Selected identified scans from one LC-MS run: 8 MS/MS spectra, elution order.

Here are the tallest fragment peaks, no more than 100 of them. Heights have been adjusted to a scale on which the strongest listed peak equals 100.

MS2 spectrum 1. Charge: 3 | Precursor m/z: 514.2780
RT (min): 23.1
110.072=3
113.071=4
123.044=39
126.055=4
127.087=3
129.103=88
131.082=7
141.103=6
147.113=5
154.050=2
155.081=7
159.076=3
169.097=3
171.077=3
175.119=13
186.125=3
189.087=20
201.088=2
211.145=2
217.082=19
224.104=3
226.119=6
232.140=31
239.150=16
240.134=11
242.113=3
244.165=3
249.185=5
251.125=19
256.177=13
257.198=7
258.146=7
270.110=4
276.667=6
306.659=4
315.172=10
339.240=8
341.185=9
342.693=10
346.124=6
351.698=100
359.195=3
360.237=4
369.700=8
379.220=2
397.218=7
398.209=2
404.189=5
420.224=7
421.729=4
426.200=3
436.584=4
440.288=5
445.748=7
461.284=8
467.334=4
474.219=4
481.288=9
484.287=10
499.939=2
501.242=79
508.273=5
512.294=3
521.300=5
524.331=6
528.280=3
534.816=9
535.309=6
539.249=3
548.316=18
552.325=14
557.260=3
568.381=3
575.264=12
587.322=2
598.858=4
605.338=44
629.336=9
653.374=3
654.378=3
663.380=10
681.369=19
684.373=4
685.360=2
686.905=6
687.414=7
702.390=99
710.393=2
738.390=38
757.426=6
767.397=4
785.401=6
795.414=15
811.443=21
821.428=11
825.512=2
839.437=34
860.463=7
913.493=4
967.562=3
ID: VRPQAEGTPGSTGKR
Certainty: 0.99
Bonds covered: 11 of 14
Source protein: Activity-dependent neuroprotector homeobox protein 2 (ADNP2, Q6IQ32)
Residues: 859-873
Order not shown by the fragments: V1-R2, P3-Q4, G13-K14
Labelled peaks: 351.698 is y7++, 702.390 is y7, 605.338 is y6, 738.390 is b7, 839.437 is b8, 232.140 is b4-H2O++, 811.443 is a8, 189.087 is ST internal, 681.369 is b6, 548.316 is y5, 239.150 is b2-NH3, 552.325 is b5, 175.119 is y1, 256.177 is b2, 821.428 is b8-H2O, 342.693 is y7-H2O++, 481.288 is b4, 341.185 is b6++, 461.284 is y4, 369.700 is b7++, 420.224 is b8++, 131.082 is GT-CO internal, 155.081 is PG internal, 860.463 is y9, 276.667 is b5++, 226.119 is PQ internal, 524.331 is a5, 508.273 is p-H2O+++, 684.373 is y7-H2O, 360.237 is y3, 421.729 is y9-H2O++, 224.104 is PGS-H2O internal, 242.113 is PGS internal, 171.077 is ST-H2O internal, 159.076 is GT internal, 653.374 is a6, 426.200 is PQAE internal, 186.125 is GK internal, 127.087 is PG-CO internal, 528.280 is PGSTGK internal, 201.088 is AE internal, 587.322 is y6-H2O, 685.360 is y7-NH3, 710.393 is a7
Looks chimeric with: SEEKTPIKKPGDGR (3+), giving 217.082 is b2, 346.124 is b3, 404.189 is y4, 474.219 is b4, 501.242 is y5, 575.264 is b5, 629.336 is y6, 785.401 is b7

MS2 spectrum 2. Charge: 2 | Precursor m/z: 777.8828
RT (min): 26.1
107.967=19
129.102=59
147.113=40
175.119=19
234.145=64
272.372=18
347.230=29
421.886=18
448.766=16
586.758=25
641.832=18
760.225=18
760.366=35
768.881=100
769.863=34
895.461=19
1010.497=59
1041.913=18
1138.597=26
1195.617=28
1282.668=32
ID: NGTSGKDSATTSTLSK
Certainty: 0.99
Bonds covered: 8 of 15
Source protein: Aryl hydrocarbon receptor (AHR, P35869)
Residues: 433-448
Order not shown by the fragments: N1-T3, S8-T13
Labelled peaks: 768.881 is p-H2O++, 234.145 is y2, 1010.497 is y10, 129.102 is y1-H2O, 147.113 is y1, 1282.668 is y13, 347.230 is y3, 1195.617 is y12, 1138.597 is y11, 895.461 is y9, 641.832 is y13++

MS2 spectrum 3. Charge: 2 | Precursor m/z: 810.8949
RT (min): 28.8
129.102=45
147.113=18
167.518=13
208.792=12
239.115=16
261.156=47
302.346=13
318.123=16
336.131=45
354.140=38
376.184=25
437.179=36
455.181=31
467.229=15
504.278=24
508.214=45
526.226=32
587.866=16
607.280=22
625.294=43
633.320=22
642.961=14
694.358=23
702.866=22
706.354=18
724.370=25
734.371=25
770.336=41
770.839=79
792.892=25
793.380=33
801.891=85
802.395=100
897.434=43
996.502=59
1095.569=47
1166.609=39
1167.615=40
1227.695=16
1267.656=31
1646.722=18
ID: ESHTAVVYTEKDNK
Certainty: 0.99
Bonds covered: 12 of 13
Order not shown by the fragments: E1-S2
Labelled peaks: 802.395 is p-NH3++, 801.891 is p-H2O++, 996.502 is y8, 261.156 is y2, 1095.569 is y9, 129.102 is y1-H2O, 336.131 is b3-H2O, 508.214 is b5-H2O, 625.294 is b6, 897.434 is y7, 1167.615 is y10 isotope, 1166.609 is y10, 354.140 is b3, 437.179 is b4-H2O, 526.226 is b5, 1267.656 is y11, 734.371 is y6, 724.370 is b7, 376.184 is y3, 504.278 is y4, 633.320 is y5, 607.280 is b6-H2O, 702.866 is y12++, 706.354 is b7-H2O, 147.113 is y1, 239.115 is HT internal

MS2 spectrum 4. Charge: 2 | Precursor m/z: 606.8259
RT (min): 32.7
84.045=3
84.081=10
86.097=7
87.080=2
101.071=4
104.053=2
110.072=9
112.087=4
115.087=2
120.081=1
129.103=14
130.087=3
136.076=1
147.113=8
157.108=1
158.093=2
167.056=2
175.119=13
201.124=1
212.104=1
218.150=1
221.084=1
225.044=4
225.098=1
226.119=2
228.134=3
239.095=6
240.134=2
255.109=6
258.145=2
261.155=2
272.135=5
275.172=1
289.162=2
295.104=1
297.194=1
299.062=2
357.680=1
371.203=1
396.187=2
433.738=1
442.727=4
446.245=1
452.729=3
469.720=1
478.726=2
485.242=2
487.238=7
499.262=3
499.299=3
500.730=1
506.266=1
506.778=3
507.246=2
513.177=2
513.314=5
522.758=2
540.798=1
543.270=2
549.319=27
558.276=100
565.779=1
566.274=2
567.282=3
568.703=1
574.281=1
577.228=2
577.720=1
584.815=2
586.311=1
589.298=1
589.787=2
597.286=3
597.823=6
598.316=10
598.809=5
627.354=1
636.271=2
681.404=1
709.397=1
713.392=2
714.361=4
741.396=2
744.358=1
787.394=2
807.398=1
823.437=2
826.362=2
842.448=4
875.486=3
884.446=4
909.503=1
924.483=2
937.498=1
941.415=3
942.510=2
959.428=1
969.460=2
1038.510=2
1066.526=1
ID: DRVTNQPIGGR
Certainty: 0.99
Bonds covered: 8 of 10
Source protein: DNA-directed RNA polymerase I subunit RPA2 (POLR1B, Q9H9Y6)
Residues: 1019-1029
Order not shown by the fragments: P7-I8
Labelled peaks: 549.319 is y10++, 175.119 is y1, 598.316 is p-NH3++, 86.097 is Imm-L/I, 597.823 is p-H2O++, 255.109 is b2-NH3, 272.135 is b2, 112.087 is Imm-R-NH3, 842.448 is y8, 714.361 is b6, 101.071 is Imm-Q, 499.299 is y5, 228.134 is IGG internal, 84.045 is Imm-Q-NH3, 158.093 is y1-NH3, 289.162 is y3, 924.483 is b8, 741.396 is y7, 540.798 is y10-NH3++, 357.680 is b6++, 627.354 is y6, 371.203 is b3, 157.108 is y1-H2O

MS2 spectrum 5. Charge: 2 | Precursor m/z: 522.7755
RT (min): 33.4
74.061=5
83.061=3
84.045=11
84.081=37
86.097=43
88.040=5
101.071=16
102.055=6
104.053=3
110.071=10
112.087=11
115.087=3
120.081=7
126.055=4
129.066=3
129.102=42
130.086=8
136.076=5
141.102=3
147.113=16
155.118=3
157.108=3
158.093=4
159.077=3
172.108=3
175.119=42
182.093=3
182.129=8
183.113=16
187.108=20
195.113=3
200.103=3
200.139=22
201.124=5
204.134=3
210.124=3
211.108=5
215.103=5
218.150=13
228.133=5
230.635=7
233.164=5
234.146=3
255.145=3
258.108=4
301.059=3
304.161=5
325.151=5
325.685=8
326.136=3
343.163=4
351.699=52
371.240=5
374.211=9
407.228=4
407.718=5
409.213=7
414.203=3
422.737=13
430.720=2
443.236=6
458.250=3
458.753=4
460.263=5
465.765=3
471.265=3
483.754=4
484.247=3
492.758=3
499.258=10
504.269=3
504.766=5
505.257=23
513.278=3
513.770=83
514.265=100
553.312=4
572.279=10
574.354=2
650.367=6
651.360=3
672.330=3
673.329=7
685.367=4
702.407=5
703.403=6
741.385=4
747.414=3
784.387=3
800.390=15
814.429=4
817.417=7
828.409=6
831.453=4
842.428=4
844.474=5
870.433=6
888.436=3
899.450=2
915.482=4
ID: QVDLERER
Certainty: 0.99
Bonds covered: 6 of 7
Source protein: Periplakin (PPL, O60437)
Residues: 1322-1329
Order not shown by the fragments: L4-E5
Labelled peaks: 514.265 is p-NH3++, 513.770 is p-H2O++, 351.699 is y5++, 86.097 is Imm-L/I, 175.119 is y1, 200.139 is a2, 187.108 is VD-CO internal, 101.071 is a1, 800.390 is y6-NH3, 84.045 is Imm-E-H2O, 112.087 is Imm-R-NH3, 572.279 is y4-NH3, 817.417 is y6, 409.213 is y6++, 443.236 is y3-NH3, 102.055 is Imm-E, 870.433 is b7, 304.161 is y2, 211.108 is b2-NH3, 325.151 is b3-H2O, 88.040 is Imm-D, 215.103 is VD internal, 228.133 is b2, 460.263 is y3, 343.163 is b3, 458.753 is y7++, 741.385 is b6, 685.367 is y5-NH3, 158.093 is y1-NH3, 210.124 is b2-H2O, 326.136 is b3-NH3, 157.108 is y1-H2O, 899.450 is y7-NH3

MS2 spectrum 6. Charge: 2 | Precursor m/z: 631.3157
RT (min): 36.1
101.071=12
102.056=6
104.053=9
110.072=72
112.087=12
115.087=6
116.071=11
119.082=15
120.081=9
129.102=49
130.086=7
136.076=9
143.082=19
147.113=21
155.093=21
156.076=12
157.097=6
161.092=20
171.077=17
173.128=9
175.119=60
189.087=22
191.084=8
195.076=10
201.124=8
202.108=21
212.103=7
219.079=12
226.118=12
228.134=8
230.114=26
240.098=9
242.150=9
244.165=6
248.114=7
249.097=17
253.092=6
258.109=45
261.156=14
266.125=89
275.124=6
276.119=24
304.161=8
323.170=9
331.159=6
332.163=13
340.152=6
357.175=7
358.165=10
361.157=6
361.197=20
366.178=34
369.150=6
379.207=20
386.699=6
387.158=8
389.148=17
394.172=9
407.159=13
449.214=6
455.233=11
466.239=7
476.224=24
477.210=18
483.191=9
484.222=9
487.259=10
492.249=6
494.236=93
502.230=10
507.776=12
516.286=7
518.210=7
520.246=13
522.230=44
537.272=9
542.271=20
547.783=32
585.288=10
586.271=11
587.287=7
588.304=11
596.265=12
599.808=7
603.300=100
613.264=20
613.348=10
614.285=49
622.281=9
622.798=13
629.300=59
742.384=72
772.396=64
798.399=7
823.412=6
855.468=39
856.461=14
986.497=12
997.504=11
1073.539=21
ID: STSMLISSGHNK
Certainty: 0.99
Bonds covered: 9 of 11
Source protein: DmX-like protein 1 (DMXL1, Q9Y485)
Residues: 572-583
Order not shown by the fragments: S1-T2, G9-H10
Labelled peaks: 742.384 is y7, 110.072 is Imm-H, 629.300 is y6, 129.102 is y1-H2O, 258.109 is b3-H2O, 855.468 is y8, 276.119 is b3, 189.087 is b2, 1073.539 is y10, 147.113 is y1, 161.092 is a2, 542.271 is y5, 171.077 is b2-H2O, 389.148 is b4-H2O, 261.156 is y2, 622.798 is p-NH3++, 520.246 is b5, 332.163 is SML internal, 407.159 is b4, 455.233 is y4, 502.230 is b5-H2O, 537.272 is y10++, 104.053 is Imm-M, 130.086 is y1-NH3, 492.249 is a5, 369.150 is SSGH internal

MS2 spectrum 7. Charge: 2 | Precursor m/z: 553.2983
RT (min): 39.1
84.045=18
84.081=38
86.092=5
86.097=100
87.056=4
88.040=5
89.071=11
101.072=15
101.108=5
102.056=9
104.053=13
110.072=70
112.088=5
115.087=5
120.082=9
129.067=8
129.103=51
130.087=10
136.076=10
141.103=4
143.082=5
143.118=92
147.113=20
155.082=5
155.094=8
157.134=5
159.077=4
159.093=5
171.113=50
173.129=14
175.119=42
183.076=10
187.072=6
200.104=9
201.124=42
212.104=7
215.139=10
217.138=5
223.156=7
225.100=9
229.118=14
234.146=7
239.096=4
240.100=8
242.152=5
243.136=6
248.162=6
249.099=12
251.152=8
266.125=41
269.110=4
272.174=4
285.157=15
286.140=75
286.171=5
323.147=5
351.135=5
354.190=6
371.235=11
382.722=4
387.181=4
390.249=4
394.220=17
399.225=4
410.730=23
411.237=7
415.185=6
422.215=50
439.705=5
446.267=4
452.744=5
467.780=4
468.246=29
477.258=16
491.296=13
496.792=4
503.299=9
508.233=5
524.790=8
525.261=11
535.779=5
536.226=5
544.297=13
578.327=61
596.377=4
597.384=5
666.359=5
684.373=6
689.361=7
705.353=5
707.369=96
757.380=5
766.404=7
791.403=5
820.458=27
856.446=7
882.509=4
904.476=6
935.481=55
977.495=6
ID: GLDIESTSKR
Certainty: 0.99
Bonds covered: 8 of 9
Source protein: Centrosome-associated protein 350 (CEP350, Q5VT06)
Residues: 2960-2969
Order not shown by the fragments: S8-K9
Labelled peaks: 86.097 is Imm-L/I, 707.369 is y6, 143.118 is a2, 286.140 is b3, 578.327 is y5, 935.481 is y8, 171.113 is b2, 201.124 is LD-CO internal, 175.119 is y1, 84.081 is Imm-K-NH3, 468.246 is y8++, 820.458 is y7, 410.730 is y7++, 84.045 is Imm-E-H2O, 229.118 is LD internal, 491.296 is y4, 544.297 is p-H2O++, 215.139 is IE-CO internal, 102.056 is Imm-E, 524.790 is y9++, 689.361 is y6-H2O, 354.190 is y6++, 243.136 is IE internal, 88.040 is Imm-D, 101.108 is Imm-K, 112.088 is Imm-R-NH3, 390.249 is y3, 399.225 is b4

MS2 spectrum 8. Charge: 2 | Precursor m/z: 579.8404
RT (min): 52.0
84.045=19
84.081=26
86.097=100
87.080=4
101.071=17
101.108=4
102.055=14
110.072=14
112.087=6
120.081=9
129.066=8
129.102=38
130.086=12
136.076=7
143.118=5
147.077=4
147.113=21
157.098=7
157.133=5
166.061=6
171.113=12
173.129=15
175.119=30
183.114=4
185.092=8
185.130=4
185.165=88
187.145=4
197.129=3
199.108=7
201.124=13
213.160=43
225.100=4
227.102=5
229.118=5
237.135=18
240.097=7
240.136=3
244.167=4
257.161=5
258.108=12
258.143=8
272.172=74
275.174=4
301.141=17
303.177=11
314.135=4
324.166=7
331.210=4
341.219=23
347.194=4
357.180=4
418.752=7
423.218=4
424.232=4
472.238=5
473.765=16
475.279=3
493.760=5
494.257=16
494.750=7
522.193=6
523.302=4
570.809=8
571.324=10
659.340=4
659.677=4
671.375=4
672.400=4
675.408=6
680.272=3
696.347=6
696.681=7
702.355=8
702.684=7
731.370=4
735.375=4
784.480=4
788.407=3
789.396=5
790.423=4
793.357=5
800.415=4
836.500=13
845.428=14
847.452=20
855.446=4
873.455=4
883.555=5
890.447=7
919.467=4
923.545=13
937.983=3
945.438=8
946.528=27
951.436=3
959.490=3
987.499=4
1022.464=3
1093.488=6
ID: LVVGDSLKAEK
Certainty: 0.99
Bonds covered: 7 of 10
Source protein: Protein PRRC2A (PRRC2A, P48634)
Residues: 1773-1783
Order not shown by the fragments: S6-K8, A9-E10
Labelled peaks: 86.097 is Imm-L/I, 185.165 is a2, 213.160 is b2, 129.102 is y1-H2O, 946.528 is y9, 84.081 is Imm-K-NH3, 147.113 is y1, 847.452 is y8, 84.045 is Imm-E-H2O, 473.765 is y9++, 102.055 is Imm-E, 130.086 is y1-NH3, 571.324 is p-NH3++, 258.143 is y2-H2O, 675.408 is y6, 523.302 is y10++, 424.232 is y8++, 790.423 is y7, 101.108 is Imm-K, 347.194 is y3

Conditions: Species listed for the study: Homo sapiens and Mus musculus. Protein cleavage by trypsin. The measurements were made on Q Exactive.